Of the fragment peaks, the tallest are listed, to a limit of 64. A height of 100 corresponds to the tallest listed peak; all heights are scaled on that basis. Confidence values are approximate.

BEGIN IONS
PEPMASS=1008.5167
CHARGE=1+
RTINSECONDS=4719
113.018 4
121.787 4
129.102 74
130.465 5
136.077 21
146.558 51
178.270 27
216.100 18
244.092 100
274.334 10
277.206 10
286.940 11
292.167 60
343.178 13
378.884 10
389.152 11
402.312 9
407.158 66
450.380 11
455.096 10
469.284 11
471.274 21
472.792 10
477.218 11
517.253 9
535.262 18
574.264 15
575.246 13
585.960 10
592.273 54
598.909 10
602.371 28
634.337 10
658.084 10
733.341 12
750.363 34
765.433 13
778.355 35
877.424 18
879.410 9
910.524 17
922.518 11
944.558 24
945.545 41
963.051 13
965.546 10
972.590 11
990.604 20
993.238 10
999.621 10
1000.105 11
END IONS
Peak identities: {"136.077": "imm. Y", "216.100": "a2", "244.092": "b2", "343.178": "int(GWV)", "407.158": "b3", "471.274": "int(KGWV)", "574.264": "b5-H2O", "575.246": "b5-NH3", "592.273": "b5", "602.371": "y5", "750.363": "a6", "765.433": "y6", "778.355": "b6", "877.424": "b7"}
Possible peptides:
1) NEYKGWVL	99%
Modifications: none; Formula: C48H69N11O13; Theoretical neutral mass: 1007.5076 Da; Mass error: +1.8 ppm; Matched intensity: 43%; Backbone bonds with an ion: 5 of 7; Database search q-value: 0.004; Protein match: Gem-associated protein 6 (GEMIN6, Q8WXD5); Stretches of unproven order: N1-E2, K4-G5

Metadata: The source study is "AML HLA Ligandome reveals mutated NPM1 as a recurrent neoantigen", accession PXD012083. The biological material was derived from Homo sapiens. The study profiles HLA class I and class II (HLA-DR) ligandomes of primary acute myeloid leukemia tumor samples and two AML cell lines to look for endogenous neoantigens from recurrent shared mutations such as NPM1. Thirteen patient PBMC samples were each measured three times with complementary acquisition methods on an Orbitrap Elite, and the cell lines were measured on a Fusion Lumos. The sample: clinical group: acute myeloid leukemia; extract: HLA-bound peptides (immunoprecipitation). The analysis was done without digesting the sample with a protease. The fragmentation method was HCD.